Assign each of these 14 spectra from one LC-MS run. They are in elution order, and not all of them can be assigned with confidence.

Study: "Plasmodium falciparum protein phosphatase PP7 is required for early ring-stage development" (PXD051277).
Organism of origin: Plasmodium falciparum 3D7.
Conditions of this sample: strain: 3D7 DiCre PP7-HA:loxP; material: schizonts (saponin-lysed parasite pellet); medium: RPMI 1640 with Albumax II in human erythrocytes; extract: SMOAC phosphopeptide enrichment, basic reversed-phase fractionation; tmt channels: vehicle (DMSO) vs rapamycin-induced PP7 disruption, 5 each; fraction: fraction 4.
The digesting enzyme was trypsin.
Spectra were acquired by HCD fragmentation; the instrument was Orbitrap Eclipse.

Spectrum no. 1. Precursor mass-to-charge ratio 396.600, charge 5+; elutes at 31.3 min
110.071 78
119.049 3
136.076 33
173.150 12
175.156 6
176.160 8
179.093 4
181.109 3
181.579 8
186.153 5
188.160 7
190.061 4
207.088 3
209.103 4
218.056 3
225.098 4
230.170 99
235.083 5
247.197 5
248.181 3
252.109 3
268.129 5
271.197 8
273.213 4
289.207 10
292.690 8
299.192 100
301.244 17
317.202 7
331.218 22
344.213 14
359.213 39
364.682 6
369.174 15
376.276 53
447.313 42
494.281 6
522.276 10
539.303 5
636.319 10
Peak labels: 376.276 y1 +K[TMT6plex] | 447.313 y2 +A | 292.690 y3²⁺ +H | 359.213 b1 +[TMT6plex]-E | 522.276 b2 +Y | 636.319 b3 +N | 331.218 a1 | 494.281 a2 | 181.109 internal HA-CO | 207.088 internal SH-H2O | 209.103 internal HA | 225.098 internal SH | 252.109 internal NH | 110.071 imm(H) | 136.076 imm(Y) | 230.170 intact tag
Top candidate: [TMT6plex]-EYNHNRS[Phospho]PSHAK[TMT6plex] isolated at M+1 50%; or [TMT6plex]-EYNHNRSPS[Phospho]HAK[TMT6plex] isolated at M+1 25%
The site of the modification is ambiguous.
Neutral mass: 1977.964 Da (M+1 peak)

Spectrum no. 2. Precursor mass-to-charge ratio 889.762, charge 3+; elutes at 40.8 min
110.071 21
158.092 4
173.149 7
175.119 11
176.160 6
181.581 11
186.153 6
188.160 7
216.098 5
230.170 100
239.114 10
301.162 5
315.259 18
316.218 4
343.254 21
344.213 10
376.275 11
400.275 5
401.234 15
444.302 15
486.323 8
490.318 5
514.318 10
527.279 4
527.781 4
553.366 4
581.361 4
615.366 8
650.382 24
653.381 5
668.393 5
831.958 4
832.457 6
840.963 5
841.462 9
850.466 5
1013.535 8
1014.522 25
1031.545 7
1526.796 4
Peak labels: 376.275 y1 +K[TMT6plex] | 490.318 y2 +N | 653.381 y3 +Y | 527.279 y6²⁺ +ERD | 344.213 b1 +[TMT6plex]-N | 401.234 b2 +G | 514.318 b3 +I | 615.366 b4 +T | 316.218 a1 | 486.323 a3 | 110.071 imm(H) | 230.170 intact tag | 527.781 y6²⁺ iso1
Top candidate: [TMT6plex]-NGITHT[Phospho]NQVSHDERDYNK[TMT6plex] isolated at M+1 50%; or [TMT6plex]-NGITHTNQVS[Phospho]HDERDYNK[TMT6plex] isolated at M+1 35%
The site of the modification is ambiguous.
Neutral mass: 2666.264 Da (M+1 peak)

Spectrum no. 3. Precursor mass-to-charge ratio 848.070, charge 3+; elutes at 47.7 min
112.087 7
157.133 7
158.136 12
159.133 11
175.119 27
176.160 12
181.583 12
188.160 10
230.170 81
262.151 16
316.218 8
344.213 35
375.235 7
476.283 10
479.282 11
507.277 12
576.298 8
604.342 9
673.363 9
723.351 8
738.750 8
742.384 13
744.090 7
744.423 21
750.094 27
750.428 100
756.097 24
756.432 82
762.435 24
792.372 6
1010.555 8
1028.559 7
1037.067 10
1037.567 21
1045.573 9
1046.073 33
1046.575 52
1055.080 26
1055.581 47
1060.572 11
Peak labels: 175.119 y1 +R | 262.151 y2 +S | 375.235 y3 +I | 476.283 y4 +T | 604.342 y5 +Q | 344.213 b1 +[TMT6plex]-N | 507.277 b2 +Y | 723.351 b4 +SE | 673.363 y6-H3PO4 | 576.298 b3-H2O | 792.372 b5-H3PO4 | 316.218 a1 | 479.282 a2 | 112.087 imm(R-NH3) | 230.170 intact tag
Top candidate: [TMT6plex]-NYSES[Phospho]K[TMT6plex]K[TMT6plex]S[Phospho]S[Phospho]QTISR 70%; or [TMT6plex]-NYS[Phospho]ESK[TMT6plex]K[TMT6plex]S[Phospho]S[Phospho]QTISR 20%
The site of the modification is ambiguous.
Neutral mass: 2541.188 Da

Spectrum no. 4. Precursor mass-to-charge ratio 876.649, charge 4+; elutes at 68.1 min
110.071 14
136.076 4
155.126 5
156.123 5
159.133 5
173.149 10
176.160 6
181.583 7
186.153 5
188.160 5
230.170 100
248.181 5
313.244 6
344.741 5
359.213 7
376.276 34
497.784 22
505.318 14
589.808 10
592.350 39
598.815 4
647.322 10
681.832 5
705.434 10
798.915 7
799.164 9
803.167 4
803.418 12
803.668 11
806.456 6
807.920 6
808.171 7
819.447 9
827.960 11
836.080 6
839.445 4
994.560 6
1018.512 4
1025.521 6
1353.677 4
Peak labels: 376.276 y1 +K[TMT6plex] | 505.318 y2 +E | 592.350 y3 +S | 705.434 y4 +L | 359.213 b1 +[TMT6plex]-E | 994.560 b4 +K[TMT6plex]YD | 497.784 b4²⁺ | 1353.677 y10-H3PO4 | 589.808 b6-H3PO4²⁺ | 647.322 b7-H3PO4²⁺ | 110.071 imm(H) | 136.076 imm(Y) | 230.170 intact tag
Top candidate: [TMT6plex]-EK[TMT6plex]YDS[Phospho]DDS[Phospho]HK[TMT6plex]YTS[Phospho]SNNLSEK[TMT6plex] 20%; or [TMT6plex]-EK[TMT6plex]YDS[Phospho]DDS[Phospho]HK[TMT6plex]YTSS[Phospho]NNLSEK[TMT6plex] 20%; or [TMT6plex]-EK[TMT6plex]YDS[Phospho]DDS[Phospho]HK[TMT6plex]YT[Phospho]SSNNLSEK[TMT6plex] 15%; or [TMT6plex]-EK[TMT6plex]YDS[Phospho]DDSHK[TMT6plex]YTS[Phospho]S[Phospho]NNLSEK[TMT6plex] 5%
The site of the modification is ambiguous.
Neutral mass: 3502.567 Da

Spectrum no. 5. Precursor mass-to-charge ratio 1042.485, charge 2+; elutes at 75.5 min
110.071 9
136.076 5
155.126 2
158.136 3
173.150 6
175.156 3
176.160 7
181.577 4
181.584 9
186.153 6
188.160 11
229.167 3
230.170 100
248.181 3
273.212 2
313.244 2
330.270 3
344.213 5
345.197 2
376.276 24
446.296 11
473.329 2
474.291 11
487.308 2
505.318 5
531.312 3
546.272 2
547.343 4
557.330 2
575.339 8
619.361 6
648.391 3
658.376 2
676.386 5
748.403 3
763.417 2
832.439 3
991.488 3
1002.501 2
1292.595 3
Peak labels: 376.276 y1 +K[TMT6plex] | 505.318 y2 +E | 619.361 y3 +N | 748.403 y4 +E | 991.488 y6 +NE | 474.291 b2 +[TMT6plex]-PF | 575.339 b3 +T | 676.386 b4 +T | 763.417 b5 +S | 487.308 y2-H2O | 557.330 b3-H2O | 658.376 b4-H2O | 832.439 b6-H3PO4 | 446.296 a2 | 547.343 a3 | 648.391 a4 | 136.076 imm(Y) | 230.170 intact tag
Top candidate: [TMT6plex]-PFTTSS[Phospho]YNEENEK[TMT6plex] 70%; or [TMT6plex]-PFTTSSY[Phospho]NEENEK[TMT6plex] 25%
The site of the modification is ambiguous.
Neutral mass: 2082.955 Da

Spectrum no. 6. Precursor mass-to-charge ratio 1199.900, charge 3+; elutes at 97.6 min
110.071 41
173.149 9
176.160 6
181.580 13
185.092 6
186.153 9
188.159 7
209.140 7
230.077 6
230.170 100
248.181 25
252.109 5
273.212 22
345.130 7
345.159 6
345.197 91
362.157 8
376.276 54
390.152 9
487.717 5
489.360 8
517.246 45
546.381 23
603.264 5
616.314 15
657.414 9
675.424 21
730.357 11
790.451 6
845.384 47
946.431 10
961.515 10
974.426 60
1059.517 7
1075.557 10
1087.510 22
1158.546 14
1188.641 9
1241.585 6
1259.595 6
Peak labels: 376.276 y1 +K[TMT6plex] | 489.360 y2 +I | 546.381 y3 +G | 675.424 y4 +E | 790.451 y5 +D | 961.515 y7 +GN | 1075.557 y8 +N | 1188.641 y9 +L | 345.197 b1 +[TMT6plex]-N[Deamidated] | 517.246 b3 +GD | 616.314 b4 +V | 730.357 b5 +N | 845.384 b6 +D | 974.426 b7 +E | 1087.510 b8 +I | 1158.546 b9 +A | 657.414 y4-H2O | 1241.585 b10-H3PO4 | 946.431 a7 | 1059.517 a8 | 230.077 internal ND | 252.109 internal NH | 345.159 internal VNM | 110.071 imm(H) | 230.170 intact tag
Top candidate: [TMT6plex]-N[Deamidated]GDVNDEIAT[Phospho]TTSSNHVNMVLNGNDEGIK[TMT6plex] 90%
Formula: C139[13C]8H240N39[15N]2O59PS; Theoretical neutral mass: 3596.6707 Da; Intensity explained: 82%; Cleavages seen: 16 of 28; Neutral mass: 3596.678 Da

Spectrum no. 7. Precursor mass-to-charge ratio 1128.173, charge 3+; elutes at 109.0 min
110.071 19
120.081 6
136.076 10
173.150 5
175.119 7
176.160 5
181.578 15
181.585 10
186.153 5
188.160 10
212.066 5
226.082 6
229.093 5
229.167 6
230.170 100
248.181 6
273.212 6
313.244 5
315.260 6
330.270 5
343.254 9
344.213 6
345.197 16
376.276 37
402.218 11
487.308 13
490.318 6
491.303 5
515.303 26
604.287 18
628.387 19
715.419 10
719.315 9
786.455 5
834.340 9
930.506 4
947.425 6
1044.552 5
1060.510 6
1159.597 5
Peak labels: 175.119 y1 +R | 345.197 b1 +[TMT6plex]-D | 402.218 b2 +G | 515.303 b3 +I | 628.387 b4 +L | 715.419 b5 +S | 930.506 b7 +SQ | 1044.552 b8 +N | 604.287 y6-CH4SO | 719.315 y7-CH4SO | 834.340 y8-CH4SO | 947.425 y9-CH4SO | 1060.510 y10-CH4SO | 487.308 a3 | 136.076 imm(Y) | 230.170 intact tag
Top candidate: [TMT6plex]-DGILSSQNNLQNNNGSEY[Phospho]LIDDGM[Oxidation]GTMR isolated at M+1 45%; or [TMT6plex]-DGILSSQNNLQNNNGS[Phospho]EYLIDDGM[Oxidation]GTMR isolated at M+1 20%; or [TMT6plex]-DGILSSQNNLQNNNGSEYLIDDGM[Oxidation]GT[Phospho]MR isolated at M+1 10%; or [TMT6plex]-DGILSSQNNLQNNNGS[Phospho]EYLIDDGMGTM[Oxidation]R isolated at M+1 10%
The site of the modification is ambiguous.
Neutral mass: 3381.497 Da (M+1 peak)

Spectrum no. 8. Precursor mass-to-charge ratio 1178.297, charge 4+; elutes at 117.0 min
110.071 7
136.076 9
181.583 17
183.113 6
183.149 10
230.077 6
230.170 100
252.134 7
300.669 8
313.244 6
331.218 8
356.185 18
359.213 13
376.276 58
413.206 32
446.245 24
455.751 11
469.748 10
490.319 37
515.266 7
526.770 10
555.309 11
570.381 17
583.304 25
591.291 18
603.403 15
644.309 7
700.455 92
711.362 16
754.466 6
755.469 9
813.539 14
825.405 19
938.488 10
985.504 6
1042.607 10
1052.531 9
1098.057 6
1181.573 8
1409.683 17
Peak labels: 376.276 y1 +K[TMT6plex] | 490.319 y2 +N | 603.403 y3 +L | 700.455 y4 +P | 813.539 y5 +L | 1042.607 y7 +ND | 359.213 b1 +[TMT6plex]-E | 446.245 b2 +S | 583.304 b3 +H | 711.362 b4 +Q | 356.185 b4²⁺ | 825.405 b5 +N | 413.206 b5²⁺ | 938.488 b6 +I | 469.748 b6²⁺ | 1052.531 b7 +N | 526.770 b7²⁺ | 1181.573 b8 +E | 591.291 b8²⁺ | 1409.683 b10 +ID | 331.218 a1 | 555.309 a3 | 230.077 internal DN | 110.071 imm(H) | 136.076 imm(Y) | 230.170 intact tag
Top candidate: [TMT6plex]-ESHQNINEIDPDDNNK[TMT6plex]S[Phospho]NVYS[Phospho]S[Phospho]IEQVNDLPLNK[TMT6plex] 35%; or [TMT6plex]-ESHQNINEIDPDDNNK[TMT6plex]S[Phospho]NVY[Phospho]SS[Phospho]IEQVNDLPLNK[TMT6plex] 15%; or [TMT6plex]-ESHQNINEIDPDDNNK[TMT6plex]S[Phospho]NVY[Phospho]S[Phospho]SIEQVNDLPLNK[TMT6plex] 15%; or [TMT6plex]-ESHQNINEIDPDDNNK[TMT6plex]SNVY[Phospho]S[Phospho]S[Phospho]IEQVNDLPLNK[TMT6plex] 15%
The site of the modification is ambiguous.
Neutral mass: 4709.159 Da

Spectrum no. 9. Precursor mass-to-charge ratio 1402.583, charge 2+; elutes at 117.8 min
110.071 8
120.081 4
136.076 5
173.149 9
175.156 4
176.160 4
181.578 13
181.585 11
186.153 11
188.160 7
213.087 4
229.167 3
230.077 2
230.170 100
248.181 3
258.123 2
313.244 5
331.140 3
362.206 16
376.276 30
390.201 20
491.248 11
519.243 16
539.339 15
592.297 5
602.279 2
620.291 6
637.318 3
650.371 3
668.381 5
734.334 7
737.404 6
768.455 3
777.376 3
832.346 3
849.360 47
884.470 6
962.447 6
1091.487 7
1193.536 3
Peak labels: 376.276 y1 +K[TMT6plex] | 539.339 y2 +Y | 668.381 y3 +E | 390.201 b1 +[TMT6plex]-C[Carbamidomethyl] | 519.243 b2 +E | 620.291 b3 +T | 734.334 b4 +N | 849.360 b5 +D | 962.447 b6 +I | 1091.487 b7 +E | 650.371 y3-H2O | 737.404 y4-H3PO4 | 884.470 y5-H3PO4 | 602.279 b3-H2O | 362.206 a1 | 491.248 a2 | 592.297 a3 | 230.077 internal ND | 120.081 imm(F) | 136.076 imm(Y) | 230.170 intact tag
Top candidate: [TMT6plex]-C[Carbamidomethyl]ETNDIETS[Phospho]SFNNFS[Phospho]EYK[TMT6plex] isolated at M+1 35%; or [TMT6plex]-C[Carbamidomethyl]ETNDIET[Phospho]SSFNNFS[Phospho]EYK[TMT6plex] isolated at M+1 30%; or [TMT6plex]-C[Carbamidomethyl]ETNDIETSS[Phospho]FNNFS[Phospho]EYK[TMT6plex] isolated at M+1 30%
The site of the modification is ambiguous.
Neutral mass: 2803.151 Da (M+1 peak)

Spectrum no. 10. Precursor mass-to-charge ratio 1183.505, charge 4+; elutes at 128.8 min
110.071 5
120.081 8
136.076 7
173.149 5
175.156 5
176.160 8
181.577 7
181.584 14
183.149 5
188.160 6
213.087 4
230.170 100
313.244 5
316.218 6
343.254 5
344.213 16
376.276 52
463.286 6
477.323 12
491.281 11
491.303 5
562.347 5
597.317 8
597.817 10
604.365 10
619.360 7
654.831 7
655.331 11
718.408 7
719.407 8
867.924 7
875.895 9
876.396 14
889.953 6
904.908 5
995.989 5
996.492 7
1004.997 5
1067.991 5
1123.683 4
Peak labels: 376.276 y1 +K[TMT6plex] | 491.303 y2 +D | 619.360 y3 +Q | 1123.683 y5 +FK[TMT6plex] | 562.347 y5²⁺ | 344.213 b1 +[TMT6plex]-N | 491.281 b2 +F | 604.365 b3 +L | 718.408 b4 +N | 597.317 b8²⁺ | 654.831 b9²⁺ +D | 875.895 b13-H3PO4²⁺ | 316.218 a1 | 463.286 a2 | 120.081 imm(F) | 230.170 intact tag | 597.817 b8²⁺ iso1 | 876.396 b13-H3PO4²⁺ iso1
Top candidate: [TMT6plex]-NFLNFRGDDS[Phospho]EEDGPIDNS[Phospho]NPDS[Phospho]SEEEEFK[TMT6plex]QDK[TMT6plex] 30%; or [TMT6plex]-NFLNFRGDDS[Phospho]EEDGPIDNSNPDS[Phospho]S[Phospho]EEEEFK[TMT6plex]QDK[TMT6plex] 25%; or [TMT6plex]-NFLNFRGDDS[Phospho]EEDGPIDNS[Phospho]NPDSS[Phospho]EEEEFK[TMT6plex]QDK[TMT6plex] 25%
The site of the modification is ambiguous.
Neutral mass: 4729.991 Da

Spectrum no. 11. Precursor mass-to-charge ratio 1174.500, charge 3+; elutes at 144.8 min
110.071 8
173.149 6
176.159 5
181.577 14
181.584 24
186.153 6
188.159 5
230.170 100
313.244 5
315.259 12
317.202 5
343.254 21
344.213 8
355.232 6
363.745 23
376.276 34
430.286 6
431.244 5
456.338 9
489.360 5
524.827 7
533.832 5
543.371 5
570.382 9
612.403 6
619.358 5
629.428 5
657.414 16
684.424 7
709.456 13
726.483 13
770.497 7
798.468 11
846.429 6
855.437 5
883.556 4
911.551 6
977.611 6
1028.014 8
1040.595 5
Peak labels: 376.276 y1 +K[TMT6plex] | 629.428 y3 +PR | 726.483 y4 +P | 363.745 y4²⁺ | 343.254 b1 +[TMT6plex]-I | 456.338 b2 +L | 570.382 b3 +N | 684.424 b4 +N | 798.468 b5 +N | 911.551 b6 +L | 1040.595 b7 +E | 612.403 y3-NH3 | 709.456 y4-NH3 | 355.232 y4-NH3²⁺ | 533.832 y8-H3PO4²⁺ | 315.259 a1 | 883.556 a6 | 230.170 intact tag
Top candidate: [TMT6plex]-ILNNNLEDS[Phospho]NT[Phospho]IS[Phospho]DDDDAS[Phospho]SLPPRK[TMT6plex] 40%; or [TMT6plex]-ILNNNLEDS[Phospho]NT[Phospho]IS[Phospho]DDDDASS[Phospho]LPPRK[TMT6plex] 25%; or [TMT6plex]-ILNNNLEDS[Phospho]NTIS[Phospho]DDDDAS[Phospho]S[Phospho]LPPRK[TMT6plex] 10%
The site of the modification is ambiguous.
Neutral mass: 3520.478 Da

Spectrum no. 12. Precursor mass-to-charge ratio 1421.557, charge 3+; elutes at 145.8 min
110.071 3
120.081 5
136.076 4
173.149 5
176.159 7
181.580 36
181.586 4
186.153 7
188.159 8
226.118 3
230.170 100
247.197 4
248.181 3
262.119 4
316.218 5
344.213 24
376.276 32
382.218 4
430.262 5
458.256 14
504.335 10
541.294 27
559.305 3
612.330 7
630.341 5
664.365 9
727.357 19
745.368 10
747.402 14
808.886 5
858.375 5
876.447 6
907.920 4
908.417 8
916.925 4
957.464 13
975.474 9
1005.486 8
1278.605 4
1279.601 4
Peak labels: 376.276 y1 +K[TMT6plex] | 504.335 y2 +Q | 664.365 y3 +C[Carbamidomethyl] | 344.213 b1 +[TMT6plex]-N | 458.256 b2 +N | 559.305 b3 +T | 630.341 b4 +A | 745.368 b5 +D | 747.402 y4-CH4SO | 876.447 y5-CH4SO | 1005.486 y6-CH4SO | 1278.605 y8-CH4SO | 858.375 y11-NH3²⁺ | 541.294 b3-H2O | 612.330 b4-H2O | 727.357 b5-H2O | 975.474 b7-H3PO4 | 316.218 a1 | 430.262 a2 | 226.118 internal PQ | 262.119 internal NF | 382.218 internal PQR | 120.081 imm(F) | 136.076 imm(Y) | 230.170 intact tag | 1279.601 y8-CH4SO iso1
Top candidate: [TMT6plex]-NNTADFT[Phospho]PQRY[Phospho]DT[Phospho]DQT[Phospho]INFEC[Carbamidomethyl]IEEM[Oxidation]C[Carbamidomethyl]QK[TMT6plex] 80%
Neutral mass: 4261.649 Da

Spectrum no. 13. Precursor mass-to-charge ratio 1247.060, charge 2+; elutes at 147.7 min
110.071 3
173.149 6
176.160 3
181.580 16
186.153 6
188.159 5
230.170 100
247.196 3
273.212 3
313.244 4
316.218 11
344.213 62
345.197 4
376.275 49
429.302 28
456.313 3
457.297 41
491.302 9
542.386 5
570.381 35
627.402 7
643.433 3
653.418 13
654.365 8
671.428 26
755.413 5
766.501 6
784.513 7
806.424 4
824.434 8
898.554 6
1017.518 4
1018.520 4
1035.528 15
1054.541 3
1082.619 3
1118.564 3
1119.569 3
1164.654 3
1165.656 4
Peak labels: 376.275 y1 +K[TMT6plex] | 491.302 y2 +D | 654.365 y3 +Y | 755.413 y4 +T | 344.213 b1 +[TMT6plex]-N | 457.297 b2 +I | 570.381 b3 +L | 671.428 b4 +T | 784.513 b5 +I | 898.554 b6 +N | 824.434 y5-H3PO4 | 1035.528 y7-H3PO4 | 653.418 b4-H2O | 766.501 b5-H2O | 316.218 a1 | 429.302 a2 | 542.386 a3 | 643.433 a4 | 230.170 intact tag
Top candidate: [TMT6plex]-NILTINS[Phospho]NT[Phospho]PNS[Phospho]TYDK[TMT6plex] 95%
Formula: C92[13C]8H166N23[15N]2O42P3; Theoretical neutral mass: 2492.1044 Da; Intensity explained: 82%; Cleavages seen: 10 of 15; Neutral mass: 2492.105 Da

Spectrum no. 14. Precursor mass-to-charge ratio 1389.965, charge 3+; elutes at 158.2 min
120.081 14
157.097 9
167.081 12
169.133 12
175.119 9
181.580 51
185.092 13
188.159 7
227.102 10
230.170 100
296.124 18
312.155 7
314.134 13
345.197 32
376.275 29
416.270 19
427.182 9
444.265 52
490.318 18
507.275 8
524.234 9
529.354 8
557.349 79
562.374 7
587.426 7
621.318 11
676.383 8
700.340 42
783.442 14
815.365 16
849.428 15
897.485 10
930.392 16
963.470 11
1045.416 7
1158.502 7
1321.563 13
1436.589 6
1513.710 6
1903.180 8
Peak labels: 175.119 y1 +R | 700.340 y6 | 815.365 y7 +D | 930.392 y8 +D | 1045.416 y9 +D | 1158.502 y10 +L | 1321.563 y11 +Y | 1436.589 y12 +D | 345.197 b1 +[TMT6plex]-D | 444.265 b2 +V | 557.349 b3 +I | 783.442 b5 +PE | 897.485 b6 +N | 1513.710 b12-H3PO4 | 416.270 a2 | 529.354 a3 | 157.097 internal PS-CO | 167.081 internal PS-H2O | 185.092 internal PS | 227.102 internal PE | 296.124 internal PSE-H2O | 312.155 internal PVD | 314.134 internal PSE | 427.182 internal PVDD | 524.234 internal PPVDD | 120.081 imm(F) | 230.170 intact tag
Top candidate: [TMT6plex]-DVIPENT[Phospho]ESTTDLVPSEVSPPVDDYLDDDGFSSFR isolated at M+1 25%; or [TMT6plex]-DVIPENTESTTDLVPSEVS[Phospho]PPVDDYLDDDGFSSFR isolated at M+1 25%; or [TMT6plex]-DVIPENTES[Phospho]TTDLVPSEVSPPVDDYLDDDGFSSFR isolated at M+1 15%; or [TMT6plex]-DVIPENTESTTDLVPS[Phospho]EVSPPVDDYLDDDGFSSFR isolated at M+1 10%
The site of the modification is ambiguous.
Neutral mass: 4166.873 Da (M+1 peak)